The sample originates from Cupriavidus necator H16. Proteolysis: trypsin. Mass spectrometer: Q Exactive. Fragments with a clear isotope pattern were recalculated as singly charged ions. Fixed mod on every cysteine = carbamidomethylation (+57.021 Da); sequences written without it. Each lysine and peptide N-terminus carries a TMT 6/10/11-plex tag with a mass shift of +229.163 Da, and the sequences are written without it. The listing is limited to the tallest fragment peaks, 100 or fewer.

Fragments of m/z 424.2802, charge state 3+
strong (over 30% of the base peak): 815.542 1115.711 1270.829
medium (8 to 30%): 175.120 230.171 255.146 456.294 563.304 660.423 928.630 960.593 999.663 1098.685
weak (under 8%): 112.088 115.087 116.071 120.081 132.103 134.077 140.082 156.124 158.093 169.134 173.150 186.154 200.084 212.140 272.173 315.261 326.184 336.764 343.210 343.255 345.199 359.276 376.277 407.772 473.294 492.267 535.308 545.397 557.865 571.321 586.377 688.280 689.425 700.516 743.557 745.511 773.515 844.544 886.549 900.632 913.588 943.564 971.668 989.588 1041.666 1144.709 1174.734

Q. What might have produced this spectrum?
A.
- LKDLAPR, near certain

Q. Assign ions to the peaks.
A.
1270.829  precursor
815.542  b3
456.294  y4
999.663  b5
230.171  cleaved tag
255.146  y2-NH3
928.630  b4
175.120  y1
971.668  a5
272.173  y2
158.093  y1-NH3
112.088  imm(R-NH3)
343.255  b1
315.261  a1
571.321  y5
343.210  y3
586.377  internal KDL
700.516  b2
900.632  a4
326.184  y3-NH3

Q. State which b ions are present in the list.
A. b1, b2, b3, b4 and b5.

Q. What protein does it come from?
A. Succinate dehydrogenase flavoprotein subunit (sdhA, Q0K8F9), residues 285 to 291.